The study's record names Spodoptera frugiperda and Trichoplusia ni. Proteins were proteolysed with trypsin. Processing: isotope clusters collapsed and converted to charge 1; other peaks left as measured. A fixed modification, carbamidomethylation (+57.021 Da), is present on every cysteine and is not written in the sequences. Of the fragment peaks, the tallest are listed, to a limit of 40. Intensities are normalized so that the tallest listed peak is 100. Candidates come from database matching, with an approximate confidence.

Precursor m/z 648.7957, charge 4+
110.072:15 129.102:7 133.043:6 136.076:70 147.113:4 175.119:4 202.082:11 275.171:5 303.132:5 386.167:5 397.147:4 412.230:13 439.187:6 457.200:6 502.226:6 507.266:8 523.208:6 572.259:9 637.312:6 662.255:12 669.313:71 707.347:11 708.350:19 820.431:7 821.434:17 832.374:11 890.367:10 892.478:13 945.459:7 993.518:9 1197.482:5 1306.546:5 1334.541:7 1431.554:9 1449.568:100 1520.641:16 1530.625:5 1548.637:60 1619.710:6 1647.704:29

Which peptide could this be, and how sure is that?
RDETCLDYSGHDVVLYPCHGAK (prob. 99%)

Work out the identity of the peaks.
imm(H) = 110.072 | y1-H2O = 129.102 | imm(C(cam)) = 133.043 | imm(Y) = 136.076 | y1 = 147.113 | y3 = 275.171 | internal SGHD = 397.147 | y4 = 412.230 | b4 = 502.226 | internal PCHGA = 523.208 | y5 = 572.259 | b5 = 662.255 | y6 = 669.313 | y7 = 832.374 | b7 = 890.367 | y8 = 945.459 | b10 = 1197.482 | a11 = 1306.546 | b11 = 1334.541 | b12-H2O = 1431.554 | b12 = 1449.568 | a13 = 1520.641 | b13-H2O = 1530.625 | b13 = 1548.637 | a14 = 1619.710 | b14 = 1647.704

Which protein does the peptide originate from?
Polypeptide N-acetylgalactosaminyltransferase (SFRICE_023777, A0A2H1WZ65, Spodoptera frugiperda), residues 553 to 574; the same sequence is also encoded elsewhere (other genes: 2).

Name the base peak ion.
That's b12 at m/z 1449.568, in other words the first 12 residues (RDETCLDYSGHD), charge 1+.

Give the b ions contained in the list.
b4, b5, b7, b10, b11, b12, b13 and b14.